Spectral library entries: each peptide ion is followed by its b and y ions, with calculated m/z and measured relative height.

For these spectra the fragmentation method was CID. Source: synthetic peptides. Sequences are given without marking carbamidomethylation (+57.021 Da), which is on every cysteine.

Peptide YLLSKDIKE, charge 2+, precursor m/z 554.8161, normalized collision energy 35
276.155 [12] y2
277.155 [46] b2
389.239 [77] y3
390.239 [16] b3
417.242 [31] b7^2
473.284 [18] y8^2
477.271 [4] b4
481.289 [15] b8^2
504.266 [8] y4
605.366 [5] b5
632.361 [10] y5
719.393 [41] y6
720.393 [100] b6
832.477 [86] y7
833.477 [51] b7
945.562 [3] y8
961.572 [8] b8

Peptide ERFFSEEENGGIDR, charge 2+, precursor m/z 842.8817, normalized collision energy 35
286.151 [3] b2
460.251 [1] y4
517.273 [6] y5
580.288 [3] b4
613.260 [1] b10^2
631.316 [20] y6
667.320 [3] b5
760.358 [16] y7
778.360 [100] y13^2
796.362 [14] b6
889.401 [19] y8
925.405 [14] b7
1018.444 [6] y9
1054.448 [15] b8
1105.476 [13] y10
1168.491 [4] b9
1225.512 [3] b10
1252.544 [8] y11
1282.533 [3] b11
1395.618 [3] b12
1399.612 [14] y12
1510.645 [33] b13

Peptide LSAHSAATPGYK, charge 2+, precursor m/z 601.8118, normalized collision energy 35
310.176 [2] y2
318.671 [2] y6^2
367.198 [4] y3
409.219 [19] b4
464.250 [48] y4
466.235 [81] y9^2
496.251 [13] b5
501.754 [37] y10^2
545.270 [35] y11^2
565.298 [15] y5
567.289 [12] b6
636.335 [21] y6
638.326 [10] b7
707.372 [40] y7
739.373 [21] b8
794.404 [100] y8
893.448 [6] b10
931.463 [12] y9
1002.500 [6] y10
1056.511 [8] b11

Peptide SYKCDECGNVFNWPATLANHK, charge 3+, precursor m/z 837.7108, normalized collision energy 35
284.172 [2] y2
327.631 [1] b5^2
342.195 [1] y6^2
379.198 [2] b3
392.153 [1] b6^2
398.215 [6] y3
426.240 [13] y8^2
469.252 [7] y4
472.168 [2] b7^2
500.679 [2] b8^2
519.280 [9] y9^2
539.228 [6] b4
557.700 [8] b9^2
576.301 [3] y10^2
582.336 [7] y5
607.234 [11] b10^2
649.836 [9] y11^2
654.255 [8] b5
680.768 [7] b11^2
683.383 [11] y6
699.370 [11] y12^2
737.790 [17] b12^2
754.421 [26] y7
756.391 [5] y13^2
783.298 [16] b6
784.902 [9] y14^2
830.830 [3] b13^2
851.473 [100] y8
864.917 [7] y15^2
879.356 [7] b14^2
914.875 [4] b15^2
929.439 [8] y16^2
943.328 [6] b7
965.398 [8] b16^2
986.952 [7] y17^2
1000.350 [6] b8
1021.940 [8] b17^2
1037.553 [26] y9
1057.459 [6] b18^2
1066.968 [21] y18^2
1114.393 [9] b9
1131.015 [7] y19^2
1151.596 [21] y10
1183.010 [8] b20^2
1212.547 [3] y20^2
1213.461 [14] b10
1298.664 [9] y11
1360.530 [7] b11
1474.573 [7] b12
1660.652 [7] b13

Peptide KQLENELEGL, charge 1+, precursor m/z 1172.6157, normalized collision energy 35
370.245 [1] b3
499.287 [6] b4
613.330 [5] b5
674.336 [2] y6
742.373 [18] b6
803.378 [3] y7
855.457 [36] b7
916.462 [6] y8
984.500 [100] b8
1041.521 [27] b9
1044.521 [7] y9